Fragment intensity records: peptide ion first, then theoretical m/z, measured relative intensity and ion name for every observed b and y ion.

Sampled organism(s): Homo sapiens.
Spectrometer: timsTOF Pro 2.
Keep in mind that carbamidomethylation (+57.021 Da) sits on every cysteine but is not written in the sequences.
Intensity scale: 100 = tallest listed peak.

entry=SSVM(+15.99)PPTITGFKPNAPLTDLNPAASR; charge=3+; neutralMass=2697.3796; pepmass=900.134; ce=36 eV
mass, norm. int., ion
421.175, 100, b4
782.926, 72, y15^2
613.330, 59, y12^2
935.495, 58, y18^2
772.893, 53, b15^2
1139.613, 48, y22^2
716.328, 46, b7
944.480, 45, y9
992.037, 44, y19^2
829.412, 39, b8
985.998, 37, b19^2
501.278, 34, y5
728.405, 33, y7
1091.087, 30, y21^2
274.140, 26, b3
518.228, 24, b5
1154.616, 8, y11
718.878, 3, y14^2

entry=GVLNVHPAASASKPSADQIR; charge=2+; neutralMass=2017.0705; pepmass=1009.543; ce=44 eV
mass, norm. int., ion
1017.548, 100, b11
483.293, 99, b5
620.352, 79, b6
1230.644, 78, y12
416.262, 68, y3
786.410, 43, y7

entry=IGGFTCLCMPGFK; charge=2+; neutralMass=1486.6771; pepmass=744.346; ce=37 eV
mass, norm. int., ion
448.255, 100, y4
852.411, 86, y7
739.327, 67, y6
1012.441, 60, y8
579.296, 52, y5
294.181, 42, y2
228.134, 39, b3
351.203, 34, y3
1374.600, 33, y12
636.281, 30, b6
375.203, 28, b4
749.365, 25, b7
1113.489, 25, y9
476.250, 22, b5
1317.579, 20, y11
1040.436, 17, b9
1341.579, 7, b12

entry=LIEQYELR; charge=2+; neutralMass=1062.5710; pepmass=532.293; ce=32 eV
mass, norm. int., ion
837.410, 100, y6
580.309, 62, y4
647.340, 40, b5
484.277, 31, b4
708.367, 28, y5
417.246, 24, y3
288.203, 23, y2
950.494, 22, y7
889.467, 22, b7